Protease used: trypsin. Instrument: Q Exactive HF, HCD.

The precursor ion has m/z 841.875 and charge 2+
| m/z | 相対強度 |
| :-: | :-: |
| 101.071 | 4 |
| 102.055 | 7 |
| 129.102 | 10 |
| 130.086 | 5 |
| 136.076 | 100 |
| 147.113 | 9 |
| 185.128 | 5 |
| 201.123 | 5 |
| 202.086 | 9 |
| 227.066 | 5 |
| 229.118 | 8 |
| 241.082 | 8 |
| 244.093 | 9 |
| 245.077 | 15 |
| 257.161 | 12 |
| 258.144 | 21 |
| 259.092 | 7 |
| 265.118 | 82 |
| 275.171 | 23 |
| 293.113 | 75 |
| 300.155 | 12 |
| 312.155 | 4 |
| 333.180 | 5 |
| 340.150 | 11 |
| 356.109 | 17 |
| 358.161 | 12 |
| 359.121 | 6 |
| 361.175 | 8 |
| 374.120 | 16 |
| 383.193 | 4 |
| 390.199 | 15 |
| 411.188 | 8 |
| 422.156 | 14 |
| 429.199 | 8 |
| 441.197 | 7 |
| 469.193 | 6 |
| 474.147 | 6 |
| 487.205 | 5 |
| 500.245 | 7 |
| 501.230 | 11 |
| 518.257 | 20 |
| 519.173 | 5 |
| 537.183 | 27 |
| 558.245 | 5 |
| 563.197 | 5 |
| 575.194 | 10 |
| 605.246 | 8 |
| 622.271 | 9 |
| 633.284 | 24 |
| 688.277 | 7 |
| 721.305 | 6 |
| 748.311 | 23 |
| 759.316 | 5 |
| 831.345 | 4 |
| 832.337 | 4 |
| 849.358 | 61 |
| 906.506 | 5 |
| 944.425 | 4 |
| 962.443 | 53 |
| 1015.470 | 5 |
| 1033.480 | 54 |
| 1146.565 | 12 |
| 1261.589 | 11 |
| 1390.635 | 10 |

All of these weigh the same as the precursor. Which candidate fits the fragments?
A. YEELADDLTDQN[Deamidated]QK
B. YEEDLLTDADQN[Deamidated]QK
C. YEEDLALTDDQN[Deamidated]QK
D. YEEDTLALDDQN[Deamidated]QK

C, sequence YEEDLALTDDQN[Deamidated]QK. The counts of b and y ions that match are 11 for A, 12 for B, 16 for C and 12 for D.

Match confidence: 99%
Fragment assignments: {"147.113": "y1+", "275.171": "y2+", "390.199": "y3+", "518.257": "y4+", "633.284": "y5+", "748.311": "y6+", "849.358": "y7+", "962.443": "y8+", "1033.480": "y9+", "1146.565": "y10+", "1261.589": "y11+", "1390.635": "y12+", "293.113": "b2+", "422.156": "b3+", "537.183": "b4+", "721.305": "b6+", "129.102": "y1-H2O+", "130.086": "y1-NH3+", "257.161": "y2-H2O+", "258.144": "y2-NH3+", "500.245": "y4-H2O+", "501.230": "y4-NH3+", "831.345": "y7-H2O+", "832.337": "y7-NH3+", "944.425": "y8-H2O+", "1015.470": "y9-H2O+", "519.173": "b4-H2O+", "265.118": "a2+", "185.128": "LA internal", "201.123": "DL-CO internal", "227.066": "ED-H2O internal", "229.118": "DL internal", "241.082": "EE-H2O internal", "244.093": "DQ internal", "245.077": "ED internal", "259.092": "EE internal", "300.155": "DLA internal", "340.150": "EDL-H2O internal", "356.109": "EED-H2O internal", "358.161": "EDL internal", "359.121": "DDQ internal", "374.120": "EED internal", "429.199": "EDLA internal", "474.147": "DDQN[Deamidated] internal", "487.205": "EEDL internal", "101.071": "Q immonium", "102.055": "E immonium", "136.076": "Y immonium"}